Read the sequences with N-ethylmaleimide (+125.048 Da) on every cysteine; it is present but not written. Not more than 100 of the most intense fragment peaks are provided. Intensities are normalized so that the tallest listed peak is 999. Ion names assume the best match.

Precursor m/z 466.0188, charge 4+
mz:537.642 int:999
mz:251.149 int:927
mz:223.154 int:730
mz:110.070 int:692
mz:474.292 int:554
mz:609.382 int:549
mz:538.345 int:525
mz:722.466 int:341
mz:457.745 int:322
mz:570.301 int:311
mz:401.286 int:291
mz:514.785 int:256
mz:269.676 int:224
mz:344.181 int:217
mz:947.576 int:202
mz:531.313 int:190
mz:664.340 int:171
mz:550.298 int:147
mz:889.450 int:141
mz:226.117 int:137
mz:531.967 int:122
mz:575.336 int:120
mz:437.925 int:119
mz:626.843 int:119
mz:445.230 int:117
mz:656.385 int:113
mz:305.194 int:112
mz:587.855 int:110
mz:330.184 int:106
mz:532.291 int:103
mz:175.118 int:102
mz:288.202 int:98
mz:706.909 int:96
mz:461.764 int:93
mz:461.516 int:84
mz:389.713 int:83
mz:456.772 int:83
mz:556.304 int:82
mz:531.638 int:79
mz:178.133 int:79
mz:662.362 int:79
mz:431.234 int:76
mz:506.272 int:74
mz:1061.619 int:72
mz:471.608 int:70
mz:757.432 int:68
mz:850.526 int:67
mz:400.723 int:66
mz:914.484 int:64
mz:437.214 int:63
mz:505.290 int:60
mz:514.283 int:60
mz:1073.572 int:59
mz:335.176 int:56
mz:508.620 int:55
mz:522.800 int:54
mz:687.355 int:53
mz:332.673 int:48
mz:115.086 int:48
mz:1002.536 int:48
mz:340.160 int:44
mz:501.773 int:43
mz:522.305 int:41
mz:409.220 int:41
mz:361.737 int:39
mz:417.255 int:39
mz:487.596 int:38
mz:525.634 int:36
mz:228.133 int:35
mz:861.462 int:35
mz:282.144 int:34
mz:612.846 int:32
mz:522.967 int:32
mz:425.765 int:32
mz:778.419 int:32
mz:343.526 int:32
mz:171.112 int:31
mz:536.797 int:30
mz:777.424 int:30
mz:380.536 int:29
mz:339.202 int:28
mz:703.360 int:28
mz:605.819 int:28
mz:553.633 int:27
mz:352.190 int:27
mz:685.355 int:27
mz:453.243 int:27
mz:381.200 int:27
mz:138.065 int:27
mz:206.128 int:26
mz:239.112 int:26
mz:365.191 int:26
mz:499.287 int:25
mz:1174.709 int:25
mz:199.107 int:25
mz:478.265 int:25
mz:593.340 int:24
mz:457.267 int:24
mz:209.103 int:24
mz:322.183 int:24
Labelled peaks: 175.12 = y1, 288.20 = y2, 401.29 = y3, 538.35 = y4, 269.68 = y4(2+), 609.38 = y5, 305.19 = y5(2+), 722.47 = y6, 361.74 = y6(2+), 850.53 = y7, 425.77 = y7(2+), 947.58 = y8, 474.29 = y8(2+), 1061.62 = y9, 531.31 = y9(2+), 1174.71 = y10, 587.86 = y10(2+), 656.39 = y11(2+), 437.93 = y11(3+), 706.91 = y12(2+), 471.61 = y12(3+), 757.43 = y13(2+), 505.29 = y13(3+), 537.64 = y14(3+), 575.34 = y15(3+), 251.15 = b2, 550.30 = b5, 687.36 = b6, 344.18 = b6(2+), 400.72 = b7(2+), 914.48 = b8, 457.75 = b8(2+), 506.27 = b9(2+), 570.30 = b10(2+), 380.54 = b10(3+), 626.84 = b11(2+), 662.36 = b12(2+), 487.60 = b13(3+), 417.26 = y7-NH3(2+), 522.80 = y9-NH3(2+), 532.29 = b5-H2O, 335.18 = b6-H2O(2+), 223.15 = a2, 522.31 = a5, 461.52 = parent-H2O(4+), 461.76 = parent-NH3(4+), 171.11 = int(PT-CO), 199.11 = int(PT), 209.10 = int(AH), 226.12 = int(PQ), 228.13 = int(LN), 239.11 = int(TH), 339.20 = int(PQI), 340.16 = int(TTH), 365.19 = int(HLN), 437.21 = int(PTTH), 453.24 = int(TTHL), 664.34 = int(PTTHLN), 110.07 = imm. H
Putative IDs:
1. HLPTTHLNPQIAHLIR: very strong
Elemental formula: C84H137N27O21 | Precursor mass error: -1.1 ppm | Share of listed intensity explained: 82% | Backbone bonds with an ion: 15 of 15 | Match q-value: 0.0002 | Observed mass: 1860.046 Da

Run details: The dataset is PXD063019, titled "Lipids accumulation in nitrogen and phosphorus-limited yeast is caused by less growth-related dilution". Species in the dataset: Yarrowia lipolytica and Rhodotorula toruloides. Conditions of this sample: strain: IFO0880; material: cells; method: label-free data-dependent acquisition, Orbitrap Fusion Lumos. Peptides were produced with trypsin as the protease. The fragments were produced by HCD.